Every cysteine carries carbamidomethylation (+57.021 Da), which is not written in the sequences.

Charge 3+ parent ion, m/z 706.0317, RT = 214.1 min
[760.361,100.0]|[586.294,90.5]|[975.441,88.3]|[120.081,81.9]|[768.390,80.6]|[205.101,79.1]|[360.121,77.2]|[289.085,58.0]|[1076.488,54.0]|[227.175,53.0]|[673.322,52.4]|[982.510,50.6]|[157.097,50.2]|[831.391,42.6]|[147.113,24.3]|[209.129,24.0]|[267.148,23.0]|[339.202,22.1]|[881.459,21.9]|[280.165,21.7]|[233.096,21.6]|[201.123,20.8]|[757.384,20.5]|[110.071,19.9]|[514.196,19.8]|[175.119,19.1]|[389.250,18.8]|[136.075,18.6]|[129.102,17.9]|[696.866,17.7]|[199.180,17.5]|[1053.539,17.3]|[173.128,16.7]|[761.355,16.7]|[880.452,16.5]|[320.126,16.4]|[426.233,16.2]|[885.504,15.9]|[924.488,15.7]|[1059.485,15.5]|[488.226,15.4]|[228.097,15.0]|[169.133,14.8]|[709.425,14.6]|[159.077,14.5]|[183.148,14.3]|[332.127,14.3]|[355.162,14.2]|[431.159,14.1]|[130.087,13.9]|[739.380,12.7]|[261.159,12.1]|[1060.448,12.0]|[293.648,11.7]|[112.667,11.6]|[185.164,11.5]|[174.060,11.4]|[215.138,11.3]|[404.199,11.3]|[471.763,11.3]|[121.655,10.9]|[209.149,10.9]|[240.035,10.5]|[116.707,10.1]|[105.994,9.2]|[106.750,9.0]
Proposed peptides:
1. TMSPIQVLAVTGSASSPEQGR (confidence 99%)
Mods: none; Calculated mass: 2115.0630 Da; Error: +4.8 ppm; Backbone bonds with an ion: 10 of 20; Protein match: Filamin A-interacting protein 1-like (FILIP1L, Q4L180); Position in protein: 998-1018; Organism: Homo sapiens; Observed mass: 2115.073 Da; Order not shown by the fragments: T1-M2, P4-V7, L8-V10, G12-S13, P17-G20
Labelled peaks:
y1	175.119
a2	205.101
b2	233.096
y5^2+	293.648
b3	320.126
int(PIQ)	339.202
int(PEQ)	355.162
int(SPIQ)	426.233
y10^2+	488.226
y5	586.294
y6	673.322
b7-H2O	739.380
b7	757.384
y7	760.361
y8	831.391
b9-NH3	924.488
y10	975.441
y11-NH3	1059.485
y11	1076.488

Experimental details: The sample was prepared from Homo sapiens. Tryptic peptide digest (20 ug), online 2D-RP/RPLC with first-dimension fractions concatenated or not, 10 fractions alternating between two trap/analytical columns, 360 min gradients, Q Exactive LC-MS/MS. The sample: fraction: 05. Enzymatic digestion was performed using trypsin. Fragmentation used: HCD.